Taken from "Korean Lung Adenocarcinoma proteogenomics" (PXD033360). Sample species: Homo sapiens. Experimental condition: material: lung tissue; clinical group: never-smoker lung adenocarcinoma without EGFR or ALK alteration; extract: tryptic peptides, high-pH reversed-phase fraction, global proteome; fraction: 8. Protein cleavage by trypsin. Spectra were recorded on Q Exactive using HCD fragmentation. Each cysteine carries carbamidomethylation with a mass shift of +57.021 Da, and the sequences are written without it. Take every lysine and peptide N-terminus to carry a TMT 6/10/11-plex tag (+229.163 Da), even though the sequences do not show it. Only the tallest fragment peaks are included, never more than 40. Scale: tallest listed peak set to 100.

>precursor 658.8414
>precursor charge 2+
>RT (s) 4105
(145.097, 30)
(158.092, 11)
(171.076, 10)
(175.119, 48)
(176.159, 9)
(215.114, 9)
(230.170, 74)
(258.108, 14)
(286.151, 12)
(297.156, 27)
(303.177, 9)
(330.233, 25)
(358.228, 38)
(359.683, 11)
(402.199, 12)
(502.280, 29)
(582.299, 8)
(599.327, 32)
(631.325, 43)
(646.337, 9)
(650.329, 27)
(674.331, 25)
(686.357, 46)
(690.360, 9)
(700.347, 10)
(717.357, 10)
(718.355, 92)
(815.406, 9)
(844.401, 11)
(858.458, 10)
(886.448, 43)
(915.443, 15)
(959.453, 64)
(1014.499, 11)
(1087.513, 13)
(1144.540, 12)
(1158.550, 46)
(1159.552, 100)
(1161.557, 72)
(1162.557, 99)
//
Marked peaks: 175.119 -> y1 | 303.177 -> y3 | 599.327 -> y6 | 686.357 -> y7 | 959.453 -> y10 | 358.228 -> b1 | 502.280 -> b3 | 631.325 -> b4 | 718.355 -> b5 | 815.406 -> b6 | 886.448 -> b7 | 1014.499 -> b8 | 158.092 -> y1-NH3 | 215.114 -> y2-NH3 | 286.151 -> y3-NH3 | 582.299 -> y6-NH3 | 700.347 -> b5-H2O | 330.233 -> a1 | 690.360 -> a5 | 650.329 -> parent-NH3 2+ | 297.156 -> internal PAQ | 230.170 -> whole tag
Interpretation: QGSESPAQAGR 0.99
Elemental formula: C50[13C]4H90N17[15N]O20; Mass error: -0.1 ppm; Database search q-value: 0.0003; Taxon: Homo sapiens; Measured neutral mass: 1315.668 Da; Order not fixed by the main ion series: G2-S3, A9-G10